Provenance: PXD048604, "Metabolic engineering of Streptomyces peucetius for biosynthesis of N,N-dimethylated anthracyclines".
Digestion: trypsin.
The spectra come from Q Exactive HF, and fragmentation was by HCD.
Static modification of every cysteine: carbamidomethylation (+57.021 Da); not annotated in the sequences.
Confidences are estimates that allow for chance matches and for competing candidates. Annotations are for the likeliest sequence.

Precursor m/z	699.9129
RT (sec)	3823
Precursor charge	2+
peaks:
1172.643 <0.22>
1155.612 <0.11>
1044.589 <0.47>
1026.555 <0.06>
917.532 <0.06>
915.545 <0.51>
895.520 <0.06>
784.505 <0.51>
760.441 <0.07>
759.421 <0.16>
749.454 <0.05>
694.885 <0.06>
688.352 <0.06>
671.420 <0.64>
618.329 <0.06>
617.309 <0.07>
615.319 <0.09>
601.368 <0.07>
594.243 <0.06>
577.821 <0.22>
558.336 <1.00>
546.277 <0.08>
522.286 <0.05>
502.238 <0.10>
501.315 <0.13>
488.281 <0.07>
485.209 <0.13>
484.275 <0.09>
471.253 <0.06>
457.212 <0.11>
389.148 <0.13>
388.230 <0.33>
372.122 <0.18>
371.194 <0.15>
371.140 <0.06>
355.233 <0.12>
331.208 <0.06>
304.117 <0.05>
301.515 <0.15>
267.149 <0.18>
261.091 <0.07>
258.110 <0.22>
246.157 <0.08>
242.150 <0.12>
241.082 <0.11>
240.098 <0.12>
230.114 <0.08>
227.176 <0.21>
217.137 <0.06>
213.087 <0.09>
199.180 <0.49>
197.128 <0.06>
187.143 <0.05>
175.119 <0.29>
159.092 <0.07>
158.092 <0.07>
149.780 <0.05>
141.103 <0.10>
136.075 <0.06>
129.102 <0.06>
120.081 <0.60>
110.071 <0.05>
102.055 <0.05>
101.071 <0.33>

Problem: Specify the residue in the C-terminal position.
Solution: Arginine, R.

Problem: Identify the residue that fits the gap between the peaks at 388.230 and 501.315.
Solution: The difference is 113.085, which corresponds to leucine or isoleucine (L/I), residue mass 113.084.

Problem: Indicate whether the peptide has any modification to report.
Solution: Nope.

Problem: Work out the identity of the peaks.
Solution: 175.12: y1, 331.21: y3, 388.23: y4, 501.32: y5, 558.34: y6, 671.42: y7, 784.51: y8, 915.55: y9, 1044.59: y10, 1172.64: y11, 227.18: b2, 355.23: b3, 484.28: b4, 615.32: b5, 158.09: y1-NH3, 1155.61: y11-NH3, 577.82: y11-H2O^2, 199.18: a2, 230.11: QE-CO internal, 240.10: QE-H2O internal, 242.15: LQ internal, 258.11: QE internal, 261.09: EM internal, 371.14: QEM-H2O internal, 371.19: LQE internal, 389.15: QEM internal, 101.07: Imm-Q, 102.06: Imm-E

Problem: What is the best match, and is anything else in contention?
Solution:
#1 LLQEMLLGIGGVR: near certain

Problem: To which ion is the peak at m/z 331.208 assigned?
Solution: m/z 331.208 is assigned as y3, that is, the last 3 residues (GVR), charge 1+.

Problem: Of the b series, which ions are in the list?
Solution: b2, b3, b4 and b5.

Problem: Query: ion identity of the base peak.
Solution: m/z 558.336 is due to y6, that is, the last 6 residues (GIGGVR), charge 1+.